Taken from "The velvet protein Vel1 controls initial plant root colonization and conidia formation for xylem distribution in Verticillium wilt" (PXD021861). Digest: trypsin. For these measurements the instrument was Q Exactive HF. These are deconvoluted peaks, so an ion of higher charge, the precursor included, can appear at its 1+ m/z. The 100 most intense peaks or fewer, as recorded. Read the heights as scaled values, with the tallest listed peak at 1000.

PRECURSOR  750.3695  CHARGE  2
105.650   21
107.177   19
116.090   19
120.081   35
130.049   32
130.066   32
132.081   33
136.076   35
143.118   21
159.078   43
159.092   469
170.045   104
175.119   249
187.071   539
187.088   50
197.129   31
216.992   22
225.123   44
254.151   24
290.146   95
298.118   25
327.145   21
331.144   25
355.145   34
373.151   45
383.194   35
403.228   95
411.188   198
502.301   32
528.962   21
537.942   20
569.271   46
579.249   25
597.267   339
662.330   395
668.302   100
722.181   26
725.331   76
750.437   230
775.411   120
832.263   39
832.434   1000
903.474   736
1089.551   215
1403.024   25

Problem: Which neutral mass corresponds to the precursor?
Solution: 1498.724 Da = 2 × (m/z − 1.00728).

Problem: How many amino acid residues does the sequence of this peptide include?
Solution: Residues: 13.

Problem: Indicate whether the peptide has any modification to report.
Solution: Yes; cyclisation to pyroglutamate on the N-terminus and carbamidomethylation on C9.

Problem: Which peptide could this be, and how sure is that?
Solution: [-17.0265]-QLGEWAGLC[+57.0215]VLDR
Certainty: 99%

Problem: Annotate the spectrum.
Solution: internal-GE-28 = 159.078, imm W = 159.092, y1 = 175.119, internal-GE = 187.071, a2 = 197.129, b2 = 225.123, a3 = 254.151, y2 = 290.146, internal-GLC[+57.0215] = 331.144, internal-GEW = 373.151, a4 = 383.194, y3 = 403.228, b4 = 411.188, y4 = 502.301, a5 = 569.271, b5-18 = 579.249, b5 = 597.267, y5 = 662.330, b6 = 668.302, b7 = 725.331, y6 = 775.411, y7 = 832.434, y8 = 903.474, y9 = 1089.551